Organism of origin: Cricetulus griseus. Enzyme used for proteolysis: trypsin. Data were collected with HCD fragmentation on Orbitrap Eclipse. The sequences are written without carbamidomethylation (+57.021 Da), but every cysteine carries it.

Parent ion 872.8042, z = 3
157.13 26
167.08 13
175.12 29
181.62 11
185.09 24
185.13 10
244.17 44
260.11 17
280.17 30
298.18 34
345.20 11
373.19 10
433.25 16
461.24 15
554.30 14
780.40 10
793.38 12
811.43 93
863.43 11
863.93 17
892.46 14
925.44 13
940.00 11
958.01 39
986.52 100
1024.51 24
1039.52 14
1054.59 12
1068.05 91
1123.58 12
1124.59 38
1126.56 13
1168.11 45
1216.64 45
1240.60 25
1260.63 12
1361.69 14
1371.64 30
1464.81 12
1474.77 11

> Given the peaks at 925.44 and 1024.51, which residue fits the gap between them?
Difference 99.07, in line with valine (V) (residue mass 99.07).

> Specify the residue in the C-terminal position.
That is lysine (K).

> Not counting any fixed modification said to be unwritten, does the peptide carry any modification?
No modifications to list.

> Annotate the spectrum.
  244.17 y2
  554.30 y4
  925.44 y7
  1024.51 y8
  1123.58 y9
  1260.63 y10
  1361.69 y11
  1474.77 y12
  958.01 y16^2+
  986.52 y17^2+
  1068.05 y18^2+
  1124.59 y19^2+
  1168.11 y20^2+
  1216.64 y21^2+
  811.43 y21^3+
  185.13 b2
  157.13 a2
  167.08 internal PS-H2O
  185.09 internal PS
  280.17 internal IPS-H2O
  298.18 internal IPS
  461.24 internal PSLY

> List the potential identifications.
- AIPSLYGPLMVLTHVVQQDYFPK (confidence 99%)